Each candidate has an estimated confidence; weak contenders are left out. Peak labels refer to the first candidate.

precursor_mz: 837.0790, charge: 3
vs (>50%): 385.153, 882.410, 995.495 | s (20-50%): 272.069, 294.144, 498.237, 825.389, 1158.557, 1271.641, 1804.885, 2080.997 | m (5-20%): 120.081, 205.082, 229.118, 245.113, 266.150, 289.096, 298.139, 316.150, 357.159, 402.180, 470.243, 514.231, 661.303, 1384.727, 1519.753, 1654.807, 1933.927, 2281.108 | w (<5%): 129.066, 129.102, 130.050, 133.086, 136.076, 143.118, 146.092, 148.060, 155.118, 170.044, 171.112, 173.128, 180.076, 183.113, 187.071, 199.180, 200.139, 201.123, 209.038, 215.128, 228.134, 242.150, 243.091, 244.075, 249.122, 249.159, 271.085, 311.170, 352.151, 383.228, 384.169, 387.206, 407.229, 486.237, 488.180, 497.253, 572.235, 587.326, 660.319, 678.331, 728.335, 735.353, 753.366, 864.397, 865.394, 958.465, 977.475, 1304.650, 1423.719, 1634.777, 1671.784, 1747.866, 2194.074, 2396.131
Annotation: 1804.885 (y_15), 2080.997 (y_17), 1519.753 (y_12), 1933.927 (y_16), 120.081 (imm. F), 2281.108 (y_19), 229.118 (b_2), 316.150 (b_3), 298.139 (b_3-18), 136.076 (imm. Y), 1634.777 (y_13), 148.060 (y_1), 201.123 (a_2), 2396.131 (y_20), 958.465 (y_16-18^2), 130.050 (y_1-18), 678.331 (y_11-17^2), 2194.074 (y_18), 1747.866 (y_14)
Sequence: IDSLFEGIDFYTSITRARFEE
Estimated confidence: 98%
Lower-ranked matches: none in contention
Molecular formula: C114H169N27O37
Calculated monoisotopic mass: 2508.2173 Da
Precursor error: -0.8 ppm
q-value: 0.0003
Protein match: Heat shock 70 kDa protein 1A (HSPA1A, P0DMV8)
Measured neutral mass: 2508.215 Da
Order not shown by the fragments: F10-E20

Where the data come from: Sample organism: Homo sapiens. Experimental condition: strain: HEK 293T cells (expression host); material: purified recombinant Sgk3 protein; extract: GluC digest. The digestion used Glu-C. Instrument used: Q Exactive. Note that fragments of known charge are reported as if singly charged.